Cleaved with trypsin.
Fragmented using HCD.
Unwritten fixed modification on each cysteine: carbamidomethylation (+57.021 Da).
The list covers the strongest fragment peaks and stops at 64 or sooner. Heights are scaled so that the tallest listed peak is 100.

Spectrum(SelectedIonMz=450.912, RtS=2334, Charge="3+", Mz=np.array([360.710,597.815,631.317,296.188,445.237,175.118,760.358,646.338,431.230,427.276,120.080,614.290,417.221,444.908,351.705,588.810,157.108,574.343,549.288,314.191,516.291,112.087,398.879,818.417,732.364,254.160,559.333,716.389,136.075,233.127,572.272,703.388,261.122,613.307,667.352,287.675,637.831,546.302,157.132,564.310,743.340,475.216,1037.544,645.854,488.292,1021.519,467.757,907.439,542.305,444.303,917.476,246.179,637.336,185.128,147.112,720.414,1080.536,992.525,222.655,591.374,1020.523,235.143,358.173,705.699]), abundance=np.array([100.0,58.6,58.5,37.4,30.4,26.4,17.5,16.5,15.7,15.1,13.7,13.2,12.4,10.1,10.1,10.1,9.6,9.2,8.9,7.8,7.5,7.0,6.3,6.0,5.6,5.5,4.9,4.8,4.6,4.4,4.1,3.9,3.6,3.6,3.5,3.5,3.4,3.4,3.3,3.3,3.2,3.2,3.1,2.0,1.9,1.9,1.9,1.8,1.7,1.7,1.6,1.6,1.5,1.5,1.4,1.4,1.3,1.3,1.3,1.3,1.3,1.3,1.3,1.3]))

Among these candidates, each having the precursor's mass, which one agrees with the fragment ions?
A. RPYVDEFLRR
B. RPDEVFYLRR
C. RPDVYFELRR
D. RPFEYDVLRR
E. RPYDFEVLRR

Option A. b and y ions that find a matching peak: 16 for A, 9 for B, 12 for C, 9 for D and 11 for E.

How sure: 99%
Peaks accounted for: R-NH3 immonium = 112.087; F immonium = 120.080; Y immonium = 136.075; y1-H2O = 157.108; y1 = 175.118; y3++ = 222.655; PY-CO internal = 233.127; b2 = 254.160; PY internal = 261.122; y4-NH3++ = 287.675; y4++ = 296.188; y2-NH3 = 314.191; y5-H2O++ = 351.705; y5++ = 360.710; y9+++ = 398.879; b3 = 417.221; y3-NH3 = 427.276; y3 = 444.303; prec-H2O+++ = 444.908; prec-NH3+++ = 445.237; y7++ = 467.757; PYVD internal = 475.216; b4 = 516.291; EFLR internal = 546.302; y8++ = 549.288; y4-NH3 = 574.343; b9++ = 588.810; y4 = 591.374; y9++ = 597.815; b5-H2O = 613.307; b5-NH3 = 614.290; b5 = 631.317; y5-NH3 = 703.388; y5 = 720.414; a6 = 732.364; b6-NH3 = 743.340; b6 = 760.358; y6-NH3 = 818.417; y7-NH3 = 917.476; y8-NH3 = 1080.536